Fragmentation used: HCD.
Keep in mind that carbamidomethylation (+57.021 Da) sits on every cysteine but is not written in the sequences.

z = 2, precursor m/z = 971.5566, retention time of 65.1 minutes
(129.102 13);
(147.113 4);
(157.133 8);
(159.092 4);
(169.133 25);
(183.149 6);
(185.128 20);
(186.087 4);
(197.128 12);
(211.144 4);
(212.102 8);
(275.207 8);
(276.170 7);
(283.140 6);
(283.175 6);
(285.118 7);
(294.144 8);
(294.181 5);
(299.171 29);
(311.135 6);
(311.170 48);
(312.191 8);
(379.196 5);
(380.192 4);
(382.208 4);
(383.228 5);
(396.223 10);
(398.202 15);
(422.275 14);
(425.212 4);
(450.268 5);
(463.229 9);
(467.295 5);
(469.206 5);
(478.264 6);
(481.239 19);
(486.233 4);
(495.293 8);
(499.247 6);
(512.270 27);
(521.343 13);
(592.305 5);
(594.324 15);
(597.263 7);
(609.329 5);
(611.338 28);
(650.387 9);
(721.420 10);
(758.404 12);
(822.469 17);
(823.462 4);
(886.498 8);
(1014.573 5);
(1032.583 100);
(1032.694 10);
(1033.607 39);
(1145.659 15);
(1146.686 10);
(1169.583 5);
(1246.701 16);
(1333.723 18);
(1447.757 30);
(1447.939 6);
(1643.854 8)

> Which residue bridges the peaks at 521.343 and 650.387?
Difference 129.044, in line with glutamate (E) (residue mass 129.043).

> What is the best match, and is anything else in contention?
{"IANPVNSTIPITAEVFKK": "99%"}

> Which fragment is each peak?
129.102 (y1-18), 147.113 (y1), 157.133 (a2), 185.128 (b2), 275.207 (y2), 283.140 (internal ANP), 294.181 (internal TIP-18), 299.171 (b3), 311.170 (internal NPV), 312.191 (internal TIP), 379.196 (b4-17), 382.208 (internal ANPV), 383.228 (internal PITA), 396.223 (b4), 398.202 (internal PVNS), 422.275 (y3), 425.212 (internal NPVN), 467.295 (a5), 478.264 (b5-17), 495.293 (b5), 499.247 (internal PVNST), 512.270 (internal PITAE), 521.343 (y4), 592.305 (b6-17), 609.329 (b6), 611.338 (internal PITAEV), 650.387 (y5), 721.420 (y6), 822.469 (y7)

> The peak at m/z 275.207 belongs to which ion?
The peak at m/z 275.207 is the ion y2, which here means the last 2 residues (KK), charge 1+.